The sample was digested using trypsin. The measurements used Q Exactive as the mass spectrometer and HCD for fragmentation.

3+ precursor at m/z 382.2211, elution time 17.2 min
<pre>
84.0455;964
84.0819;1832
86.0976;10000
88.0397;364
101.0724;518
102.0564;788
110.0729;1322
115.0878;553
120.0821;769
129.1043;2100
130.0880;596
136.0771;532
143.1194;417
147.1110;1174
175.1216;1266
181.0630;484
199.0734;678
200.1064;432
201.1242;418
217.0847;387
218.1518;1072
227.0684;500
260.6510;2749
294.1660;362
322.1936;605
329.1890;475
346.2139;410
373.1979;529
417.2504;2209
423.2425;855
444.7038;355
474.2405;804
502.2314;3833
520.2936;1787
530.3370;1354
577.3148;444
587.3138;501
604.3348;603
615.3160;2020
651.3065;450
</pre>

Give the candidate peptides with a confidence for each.
SREEILAQAK (prob. 99%)

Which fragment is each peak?
84.0455 = imm E-H2O; 84.0819 = imm K-NH3; 86.0976 = imm L/I; 101.0724 = imm Q; 102.0564 = imm E; 129.1043 = y1-H2O; 130.0880 = y1-NH3; 147.1110 = y1; 200.1064 = int(AQ); 201.1242 = y2-NH3; 218.1518 = y2; 329.1890 = y3-NH3; 346.2139 = y3; 417.2504 = y4; 502.2314 = b4; 530.3370 = y5; 615.3160 = b5

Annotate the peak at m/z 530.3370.
The signal at m/z 530.3370 is annotated y5: the last 5 residues (LAQAK), charge 1+.

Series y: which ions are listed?
y1, y2, y3, y4 and y5.

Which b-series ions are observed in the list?
b4 and b5.